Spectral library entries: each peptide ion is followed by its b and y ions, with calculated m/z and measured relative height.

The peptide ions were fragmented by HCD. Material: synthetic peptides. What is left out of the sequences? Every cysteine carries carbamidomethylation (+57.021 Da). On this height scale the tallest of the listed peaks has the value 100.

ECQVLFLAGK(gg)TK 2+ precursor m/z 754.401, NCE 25
147.113 17 [y1]; 248.160 13 [y2]; 290.081 20 [b2]; 418.139 25 [b3]; 517.208 33 [b4]; 547.320 25 [y4]; 609.864 7 [y10++]; 618.357 56 [y5]; 630.292 21 [b5]; 731.441 58 [y6]
777.360 18 [b6]; 878.509 91 [y7]; 890.444 17 [b7]; 961.481 7 [b8]; 991.594 100 [y8]; 1090.662 38 [y9]; 1218.720 24 [y10]

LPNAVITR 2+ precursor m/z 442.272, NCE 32
175.119 8 [y1]; 211.144 7 [b2]; 276.167 8 [y2]; 325.187 2 [b3]; 385.730 82 [y7++]; 389.251 39 [y3]; 396.224 3 [b4]; 488.319 30 [y4]; 495.293 2 [b5]; 559.356 52 [y5]
673.399 100 [y6]; 770.452 33 [y7]

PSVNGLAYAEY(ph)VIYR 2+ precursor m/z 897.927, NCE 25
185.092 8 [b2]; 284.160 23 [b3]; 338.182 20 [y2]; 398.203 12 [b4]; 568.309 10 [b6]; 639.346 13 [b7]; 793.364 13 [y5]; 805.884 11 [y13++]; 922.407 13 [y6]; 993.444 71 [y7]
1156.507 94 [y8]; 1227.545 100 [y9]; 1397.650 42 [y11]; 1511.693 27 [y12]

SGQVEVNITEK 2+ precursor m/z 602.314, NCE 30
145.061 24 [b2]; 147.113 19 [y1]; 273.119 74 [b3]; 276.155 7 [y2]; 372.188 15 [b4]; 377.203 33 [y3]; 466.258 1 [y8++]; 490.287 9 [y4]; 501.230 6 [b5]; 530.288 1 [y9++]
604.330 39 [y5]; 703.398 41 [y6]; 714.342 1 [b7]; 832.441 100 [y7]; 931.509 78 [y8]; 1059.568 1 [y9]

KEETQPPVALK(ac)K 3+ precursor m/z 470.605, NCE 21
147.113 1 [y1]; 251.173 1 [y4++]; 308.650 6 [b5++]; 317.218 2 [y2]; 349.234 4 [y6++]; 357.177 9 [b6++]; 397.760 100 [y7++]; 405.703 5 [b7++]; 430.302 4 [y3]; 455.237 1 [b8++]
488.235 3 [b4]; 501.340 20 [y4]; 600.408 10 [y5]; 616.294 43 [b5]; 697.461 30 [y6]; 713.346 2 [b6]; 794.513 14 [y7]

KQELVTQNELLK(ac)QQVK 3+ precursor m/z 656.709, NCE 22
147.113 36 [y1]; 246.181 13 [y2]; 336.706 12 [y5++]; 350.205 1 [b6++]; 374.240 14 [y3]; 386.203 3 [b3]; 393.248 23 [y6++]; 414.235 1 [b7++]; 449.790 19 [y7++]; 471.256 14 [b8++]
499.287 12 [b4]; 502.298 42 [y4]; 514.311 4 [y8++]; 535.777 80 [b9++]; 571.332 8 [y9++]; 592.320 27 [b10++]; 598.356 58 [b5]; 635.362 8 [y10++]; 648.862 16 [b11++]; 672.404 93 [y5]
685.886 11 [y11++]; 699.404 15 [b6]; 733.914 15 [b12++]; 735.420 1 [y12++]; 785.488 100 [y6]; 797.944 5 [b13++]; 827.462 20 [b7]; 861.973 20 [b14++]; 898.572 53 [y7]; 911.507 27 [b15++]
920.512 1 [y15++]; 941.505 10 [b8]; 1027.615 10 [y8]; 1070.548 32 [b9]; 1141.658 10 [y9]; 1183.632 18 [b10]; 1296.716 7 [b11]; 1466.821 2 [b12]

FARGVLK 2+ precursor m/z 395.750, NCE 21
147.113 43 [y1]; 219.113 1 [b2]; 260.197 10 [y2]; 266.156 2 [b5++]; 322.216 1 [y6++]; 322.698 2 [b6++]; 375.214 1 [b3]; 416.287 1 [y4]; 531.304 27 [b5]; 572.388 3 [y5]
643.425 3 [y6]; 644.388 100 [b6]

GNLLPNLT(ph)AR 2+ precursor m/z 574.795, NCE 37
172.072 100 [b2]; 175.119 11 [y1]; 246.156 21 [y2]; 285.156 72 [b3]; 376.179 8 [y6++]; 398.240 2 [b4]; 609.336 2 [b6]; 751.350 34 [y6]; 864.434 2 [y7]

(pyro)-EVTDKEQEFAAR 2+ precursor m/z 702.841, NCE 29
175.119 40 [y1]; 211.108 7 [b2]; 246.156 25 [y2]; 312.155 18 [b3]; 317.193 39 [y3]; 427.182 8 [b4]; 464.262 61 [y4]; 471.214 1 [b8++]; 489.754 100 [y8++]; 544.748 1 [b9++]
547.267 37 [y9++]; 555.277 7 [b5]; 580.267 2 [b10++]; 593.304 47 [y5]; 597.791 57 [y10++]; 647.325 2 [y11++]; 684.320 37 [b6]; 721.363 89 [y6]; 812.378 9 [b7]; 850.405 92 [y7]
941.421 8 [b8]; 978.500 14 [y8]; 1088.490 3 [b9]; 1093.527 10 [y9]; 1159.527 3 [b10]; 1194.575 3 [y10]; 1230.564 2 [b11]